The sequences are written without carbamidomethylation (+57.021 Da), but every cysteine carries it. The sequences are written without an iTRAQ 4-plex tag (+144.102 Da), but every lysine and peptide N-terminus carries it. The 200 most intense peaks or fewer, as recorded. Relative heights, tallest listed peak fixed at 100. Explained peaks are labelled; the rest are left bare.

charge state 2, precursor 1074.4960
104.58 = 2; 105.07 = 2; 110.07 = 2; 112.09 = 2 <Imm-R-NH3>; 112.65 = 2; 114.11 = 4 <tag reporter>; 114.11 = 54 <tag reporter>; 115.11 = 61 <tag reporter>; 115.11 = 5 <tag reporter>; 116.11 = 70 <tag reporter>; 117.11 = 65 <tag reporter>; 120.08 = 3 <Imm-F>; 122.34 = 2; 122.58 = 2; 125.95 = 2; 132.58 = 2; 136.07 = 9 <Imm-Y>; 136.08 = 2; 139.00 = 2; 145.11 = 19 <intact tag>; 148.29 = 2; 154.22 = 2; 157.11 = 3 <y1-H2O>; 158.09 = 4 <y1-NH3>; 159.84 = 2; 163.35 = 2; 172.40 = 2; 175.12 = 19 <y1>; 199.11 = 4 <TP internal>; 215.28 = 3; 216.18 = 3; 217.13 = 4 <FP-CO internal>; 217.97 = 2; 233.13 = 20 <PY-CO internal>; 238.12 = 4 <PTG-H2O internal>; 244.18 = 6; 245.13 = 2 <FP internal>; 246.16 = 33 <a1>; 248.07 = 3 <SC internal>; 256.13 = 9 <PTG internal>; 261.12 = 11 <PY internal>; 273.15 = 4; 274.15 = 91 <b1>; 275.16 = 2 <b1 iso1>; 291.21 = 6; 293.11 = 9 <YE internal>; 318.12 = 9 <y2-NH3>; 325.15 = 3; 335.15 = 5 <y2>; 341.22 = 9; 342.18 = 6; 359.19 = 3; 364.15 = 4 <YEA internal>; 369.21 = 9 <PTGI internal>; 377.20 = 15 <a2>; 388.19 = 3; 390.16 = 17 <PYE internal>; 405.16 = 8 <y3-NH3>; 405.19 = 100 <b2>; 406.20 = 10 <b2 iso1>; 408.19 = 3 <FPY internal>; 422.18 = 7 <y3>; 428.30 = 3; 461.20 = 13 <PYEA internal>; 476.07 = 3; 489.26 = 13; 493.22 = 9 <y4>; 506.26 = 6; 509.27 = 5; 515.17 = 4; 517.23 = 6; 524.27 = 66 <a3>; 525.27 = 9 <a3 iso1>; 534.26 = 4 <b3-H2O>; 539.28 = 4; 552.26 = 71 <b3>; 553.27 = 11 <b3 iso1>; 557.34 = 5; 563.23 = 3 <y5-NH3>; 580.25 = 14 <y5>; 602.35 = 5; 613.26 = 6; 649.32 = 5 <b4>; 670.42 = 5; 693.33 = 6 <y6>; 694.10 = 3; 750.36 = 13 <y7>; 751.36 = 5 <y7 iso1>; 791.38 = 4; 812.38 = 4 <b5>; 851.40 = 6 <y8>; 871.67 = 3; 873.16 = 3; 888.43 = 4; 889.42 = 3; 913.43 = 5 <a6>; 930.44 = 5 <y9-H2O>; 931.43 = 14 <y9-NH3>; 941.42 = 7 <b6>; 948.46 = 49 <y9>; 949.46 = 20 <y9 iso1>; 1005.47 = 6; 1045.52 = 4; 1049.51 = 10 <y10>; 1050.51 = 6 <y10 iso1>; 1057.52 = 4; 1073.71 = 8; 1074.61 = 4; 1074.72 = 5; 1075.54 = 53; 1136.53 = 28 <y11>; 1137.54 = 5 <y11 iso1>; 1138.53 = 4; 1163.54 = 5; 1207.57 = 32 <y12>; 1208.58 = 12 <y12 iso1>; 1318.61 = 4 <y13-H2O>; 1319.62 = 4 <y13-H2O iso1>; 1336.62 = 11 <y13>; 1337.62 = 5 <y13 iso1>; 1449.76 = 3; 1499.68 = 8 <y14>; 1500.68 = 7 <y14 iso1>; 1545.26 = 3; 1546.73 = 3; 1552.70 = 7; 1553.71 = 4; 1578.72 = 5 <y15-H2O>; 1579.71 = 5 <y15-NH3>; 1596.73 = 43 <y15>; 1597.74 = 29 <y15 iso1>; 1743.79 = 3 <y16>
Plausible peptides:
  EMFPYEASTPTGISASCR: 0.99
Mods: only the fixed ones
Calculated monoisotopic mass: 2146.9785 Da
Precursor error: -0.5 ppm
Intensity explained: 82%
Measured neutral mass: 2146.977 Da
Order not shown by the fragments: none

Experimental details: Organism: Mus musculus. Conditions of this sample: material: sperm; itraq mix: Cmtm4 knockout and wild type. Proteins were cut into peptides with trypsin. Instrument used: Q Exactive.